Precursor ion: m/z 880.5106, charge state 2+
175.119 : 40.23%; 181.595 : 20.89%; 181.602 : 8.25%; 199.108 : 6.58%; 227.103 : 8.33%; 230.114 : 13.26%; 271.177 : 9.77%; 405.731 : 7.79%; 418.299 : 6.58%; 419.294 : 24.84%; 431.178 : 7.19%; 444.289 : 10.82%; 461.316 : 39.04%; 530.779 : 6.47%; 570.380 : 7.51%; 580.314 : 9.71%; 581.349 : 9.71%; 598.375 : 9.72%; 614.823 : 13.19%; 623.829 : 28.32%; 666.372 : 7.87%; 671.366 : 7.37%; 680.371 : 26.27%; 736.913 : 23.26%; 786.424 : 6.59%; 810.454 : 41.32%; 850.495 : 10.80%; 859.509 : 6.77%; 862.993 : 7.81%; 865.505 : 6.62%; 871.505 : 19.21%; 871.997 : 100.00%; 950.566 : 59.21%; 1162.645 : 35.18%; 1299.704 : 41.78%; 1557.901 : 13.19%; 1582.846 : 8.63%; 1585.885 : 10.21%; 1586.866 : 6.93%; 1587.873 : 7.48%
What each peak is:
mz,ion
175.119,y1
271.177,y2-NH3
461.316,b1
530.779,b6^2
570.380,a2
580.314,b7^2
581.349,b2-NH3
598.375,b2
614.823,b8-H2O^2
623.829,b8^2
671.366,b9-H2O^2
680.371,b9^2
736.913,b10^2
810.454,b4
871.505,parent-H2O^2
871.997,parent-NH3^2
950.566,y8
1162.645,y10
1299.704,y11
Shortlist:
  (+304.21)-RHPDYSVSLLLR (confident, 99%)
PTMs: a TMTpro tag on the N-terminus
Monoisotopic mass: 1759.0065 Da
Matched intensity: 72%
Bonds covered: 9 of 11
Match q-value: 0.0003
Organism: Mus musculus
Residues the ladder does not order: P3-D4, Y5-S6

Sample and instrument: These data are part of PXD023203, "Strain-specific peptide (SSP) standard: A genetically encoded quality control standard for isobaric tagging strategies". Sample from Mus musculus. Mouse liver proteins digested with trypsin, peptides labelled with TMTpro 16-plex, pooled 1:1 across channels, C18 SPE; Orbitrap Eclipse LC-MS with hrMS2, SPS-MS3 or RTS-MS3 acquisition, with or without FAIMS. Recorded for this sample: material: liver; mixed channels: liver from 8 mouse strains (129S1/SvImJ, A/J, C57BL/6J, CAST/EiJ, NOD/ShiLtJ, NZO/HlLtJ, PWK/PhJ, WSB/EiJ). Peptides were generated by digestion with trypsin. Setup: Orbitrap Eclipse, HCD.